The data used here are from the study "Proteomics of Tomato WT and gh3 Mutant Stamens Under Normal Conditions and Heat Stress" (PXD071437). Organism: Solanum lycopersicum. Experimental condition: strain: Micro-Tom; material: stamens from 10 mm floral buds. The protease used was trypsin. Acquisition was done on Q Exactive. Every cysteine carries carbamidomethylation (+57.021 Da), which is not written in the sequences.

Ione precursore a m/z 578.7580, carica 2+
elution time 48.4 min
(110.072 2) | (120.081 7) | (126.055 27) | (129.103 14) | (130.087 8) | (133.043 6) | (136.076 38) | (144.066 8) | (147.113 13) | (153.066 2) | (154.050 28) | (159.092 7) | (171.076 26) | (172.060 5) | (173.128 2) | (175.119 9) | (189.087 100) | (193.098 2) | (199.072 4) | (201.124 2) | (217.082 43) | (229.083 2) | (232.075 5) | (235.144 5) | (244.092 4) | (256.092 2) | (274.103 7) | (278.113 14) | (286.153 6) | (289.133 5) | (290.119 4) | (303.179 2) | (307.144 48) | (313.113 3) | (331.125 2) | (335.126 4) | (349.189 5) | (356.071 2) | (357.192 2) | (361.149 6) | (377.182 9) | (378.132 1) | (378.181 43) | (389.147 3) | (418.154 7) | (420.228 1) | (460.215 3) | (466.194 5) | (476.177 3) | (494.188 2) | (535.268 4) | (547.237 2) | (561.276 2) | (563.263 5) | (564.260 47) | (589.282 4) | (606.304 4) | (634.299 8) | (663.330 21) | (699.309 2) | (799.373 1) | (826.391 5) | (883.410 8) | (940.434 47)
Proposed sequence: SEGGYVWACK (confidence 0.99)
Error: -0.4 ppm; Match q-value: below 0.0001; Order not shown by the fragments: S1-E2
Fragment assignments: 189.09 a2, 307.14 y2, 564.26 y4, 940.43 y8, 217.08 b2, 378.18 y3, 136.08 imm Y, 663.33 y5, 278.11 int. GGY, 129.10 y1-H2O, 147.11 y1, 377.18 int. GGYV, 883.41 y7, 130.09 y1-NH3, 159.09 imm W, 274.10 b3, 418.15 int. WAC, 286.15 int. VW, 133.04 imm C(cam), 466.19 a5, 289.13 y2-H2O, 826.39 y6, 232.08 int. AC, 199.07 b2-H2O, 244.09 int. EGG, 290.12 y2-NH3, 476.18 b5-H2O, 313.11 b4-H2O, 331.13 b4, 547.24 y4-NH3, 357.19 int. VWA, 256.09 b3-H2O, 494.19 b5